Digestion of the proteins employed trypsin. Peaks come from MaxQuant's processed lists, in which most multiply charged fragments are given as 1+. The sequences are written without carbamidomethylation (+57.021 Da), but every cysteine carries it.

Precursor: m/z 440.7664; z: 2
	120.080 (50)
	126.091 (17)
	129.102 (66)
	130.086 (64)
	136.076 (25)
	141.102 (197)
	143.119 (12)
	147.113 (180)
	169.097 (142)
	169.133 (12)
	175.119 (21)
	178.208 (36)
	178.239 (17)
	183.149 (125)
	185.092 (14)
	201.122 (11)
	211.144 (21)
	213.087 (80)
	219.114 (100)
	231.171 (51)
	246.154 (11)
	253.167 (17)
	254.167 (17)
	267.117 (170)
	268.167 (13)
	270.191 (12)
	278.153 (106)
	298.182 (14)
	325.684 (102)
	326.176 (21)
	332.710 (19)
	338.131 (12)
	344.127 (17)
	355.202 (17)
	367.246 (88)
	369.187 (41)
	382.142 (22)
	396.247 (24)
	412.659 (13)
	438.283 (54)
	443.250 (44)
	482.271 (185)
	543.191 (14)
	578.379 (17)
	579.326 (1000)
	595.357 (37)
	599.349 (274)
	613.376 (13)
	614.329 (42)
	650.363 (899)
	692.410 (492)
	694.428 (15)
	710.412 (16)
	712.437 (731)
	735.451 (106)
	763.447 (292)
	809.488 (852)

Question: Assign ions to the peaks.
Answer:
141.102 a2
169.097 b2
183.149 internal PI-28
185.092 internal PD-28
211.144 internal PI
213.087 internal PD
231.171 y2
268.167 b5^2+
270.191 internal IR
325.684 b6^2+
367.246 internal PIR
369.187 internal RPD
396.247 y7-18^2+
438.283 b4
443.250 y4
482.271 internal IRPD
579.326 internal PIRPD
599.349 y5
650.363 b6
692.410 internal PIRPDL
694.428 y6-18
712.437 y6
735.451 a7
763.447 b7
809.488 y7

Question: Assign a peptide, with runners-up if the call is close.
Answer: APIRPDLV (prob. 99%)

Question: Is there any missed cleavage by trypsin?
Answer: It has none.

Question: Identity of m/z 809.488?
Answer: Peak m/z 809.488 -> y7: the last 7 residues (PIRPDLV), charge 1+.

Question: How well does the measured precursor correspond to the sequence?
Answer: Theory gives m/z 440.7662; the error is then +0.5 ppm.